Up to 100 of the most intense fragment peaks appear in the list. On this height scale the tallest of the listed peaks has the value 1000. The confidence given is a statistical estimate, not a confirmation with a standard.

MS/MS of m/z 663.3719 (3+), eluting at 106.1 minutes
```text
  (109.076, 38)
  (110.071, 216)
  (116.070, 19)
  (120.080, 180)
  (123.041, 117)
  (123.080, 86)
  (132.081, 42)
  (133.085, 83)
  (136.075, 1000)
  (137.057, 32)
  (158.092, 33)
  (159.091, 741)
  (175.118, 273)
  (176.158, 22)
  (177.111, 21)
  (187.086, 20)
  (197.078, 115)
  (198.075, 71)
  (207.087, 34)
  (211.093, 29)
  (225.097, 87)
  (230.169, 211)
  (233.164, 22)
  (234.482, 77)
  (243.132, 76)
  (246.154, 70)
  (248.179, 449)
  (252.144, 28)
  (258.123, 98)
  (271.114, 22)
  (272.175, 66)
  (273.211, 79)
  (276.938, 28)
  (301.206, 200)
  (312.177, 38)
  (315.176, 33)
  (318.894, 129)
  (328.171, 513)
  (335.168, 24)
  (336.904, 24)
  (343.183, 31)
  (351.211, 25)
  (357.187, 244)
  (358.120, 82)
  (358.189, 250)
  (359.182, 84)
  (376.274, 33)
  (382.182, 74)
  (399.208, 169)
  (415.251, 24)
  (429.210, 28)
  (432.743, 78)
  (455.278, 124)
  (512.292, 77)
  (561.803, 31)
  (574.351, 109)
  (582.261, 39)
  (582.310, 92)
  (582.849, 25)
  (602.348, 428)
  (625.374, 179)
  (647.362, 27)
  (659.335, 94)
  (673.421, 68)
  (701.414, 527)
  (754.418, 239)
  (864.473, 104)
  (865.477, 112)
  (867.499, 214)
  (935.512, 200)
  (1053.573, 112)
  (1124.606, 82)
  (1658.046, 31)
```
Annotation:
175.118 y1 +R
312.177 y2 +H
399.208 y3 +S
512.292 y4 +I
625.374 y5 +L
754.418 y6 +E
867.499 y7 +L
1053.573 y8 +W
1124.606 y9 +A
301.206 b1 +(tmt)-A
455.278 b3 +PG
602.348 b4 +F
701.414 b5 +V
864.473 b6 +Y
935.512 b7 +A
158.092 y1-NH3
382.182 y3-NH3
273.211 a1
574.351 a4
673.421 a5
207.087 int SH-H2O
225.097 int SH
243.132 int LE
258.123 int AW
429.210 int WLE
110.071 H immonium
120.080 F immonium
136.075 Y immonium
159.091 W immonium
230.169 whole tag
865.477 b6 isotope
Best candidate: (tmt)-APGFVYAWLELISHR, probability 0.90
Modifications: a TMT 6/10/11-plex tag on the N-terminus; Explained intensity: 64%; Source protein: CCR4-NOT transcription complex subunit 1 (Cnot1, Q6ZQ08); Position in protein: 2030-2044; Measured neutral mass: 1987.094 Da

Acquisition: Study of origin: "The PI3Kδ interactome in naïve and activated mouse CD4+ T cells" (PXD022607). The sample under study is from Mus musculus. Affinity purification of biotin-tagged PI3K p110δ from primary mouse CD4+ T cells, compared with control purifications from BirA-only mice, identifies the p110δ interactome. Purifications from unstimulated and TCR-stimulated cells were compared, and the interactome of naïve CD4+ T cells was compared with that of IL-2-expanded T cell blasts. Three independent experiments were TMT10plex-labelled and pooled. Conditions of this sample: material: CD4+ T cell blasts; extract: streptavidin affinity purification; mixed: p110δ-AviTag vs control pull-down, unstimulated vs TCR-stimulated. Peptides were produced with trypsin as the protease. The fragmentation method was HCD, and the measurements were made on Q Exactive Plus.